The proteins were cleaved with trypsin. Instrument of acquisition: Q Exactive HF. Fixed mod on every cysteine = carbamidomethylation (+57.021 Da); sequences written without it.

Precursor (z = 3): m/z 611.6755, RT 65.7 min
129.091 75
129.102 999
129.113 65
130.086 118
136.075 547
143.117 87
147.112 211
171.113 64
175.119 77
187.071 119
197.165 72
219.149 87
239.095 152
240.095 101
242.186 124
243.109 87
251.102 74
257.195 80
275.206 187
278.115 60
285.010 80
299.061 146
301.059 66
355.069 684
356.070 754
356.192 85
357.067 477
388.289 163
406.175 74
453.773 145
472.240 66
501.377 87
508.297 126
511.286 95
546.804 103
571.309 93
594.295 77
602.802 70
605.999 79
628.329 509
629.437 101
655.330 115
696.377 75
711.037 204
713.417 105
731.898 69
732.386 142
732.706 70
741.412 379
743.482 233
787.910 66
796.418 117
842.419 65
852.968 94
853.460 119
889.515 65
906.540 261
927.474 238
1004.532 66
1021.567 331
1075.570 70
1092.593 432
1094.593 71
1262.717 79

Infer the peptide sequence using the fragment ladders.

Converting the precursor at m/z 611.6755 (3+) to neutral mass gives 1832.005 Da.

The y series goes from the C-terminus, and its starting value is water plus a proton (19.018):
y1 147.112: +128.094 = K
y2 275.206: +128.094 = K
y3 388.289: +113.083 = L/I
y4 501.377: +113.088 = L/I
y5 629.437: +128.060 = Q
y6 743.482: +114.045 = N
y7 906.540: +163.058 = Y
y8 1021.567: +115.027 = D
y9 1092.593: +71.026 = A
y11 1262.717: +170.124 = a gap that could be A + V, or G + L/I
Subtracting the last y ion from MH+: 570.29 = residues left unassigned

b ions: N-terminus first, starting mass one proton (1.007):
b2 242.186: +241.179 = a gap that could be K + L/I
b ion 571.309: +329.123 = residues left unassigned
b ion 628.329: +57.020 = G
b ion 741.412: +113.083 = L/I
b ion 927.474: +186.062 = a gap that could be W, or A + D, or E + G

From these steps alone: {241.179}{329.123}GLADYNQLLKK. L = Leu or Ile.

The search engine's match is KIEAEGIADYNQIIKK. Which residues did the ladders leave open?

241.179 = KI (calculated 241.179)
329.123 = EAE (calculated 329.122)
The whole peptide comes to 1832.004 Da, against 1832.005 measured.

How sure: firm
Identified fragments: 147.112 y1 | 275.206 y2 | 388.289 y3 | 501.377 y4 | 629.437 y5 | 743.482 y6 | 906.540 y7 | 453.773 y7^2+ | 1021.567 y8 | 511.286 y8^2+ | 1092.593 y9 | 546.804 y9^2+ | 1262.717 y11 | 696.377 y12^2+ | 731.898 y13^2+ | 796.418 y14^2+ | 852.968 y15^2+ | 242.186 b2 | 571.309 b5 | 628.329 b6 | 741.412 b7 | 927.474 b9 | 602.802 b11^2+ | 129.102 y1-H2O | 130.086 y1-NH3 | 257.195 y2-H2O | 889.515 y7-NH3 | 1004.532 y8-NH3 | 1075.570 y9-NH3 | 787.910 y14-NH3^2+ | 713.417 a7 | 605.999 precursor-NH3^3+ | 143.117 internal-GI-CO | 171.113 internal-GI | 187.071 internal-EG | 243.109 internal-NQ | 278.115 internal-YN | 356.192 internal-NQI | 406.175 internal-YNQ | 136.075 immonium Y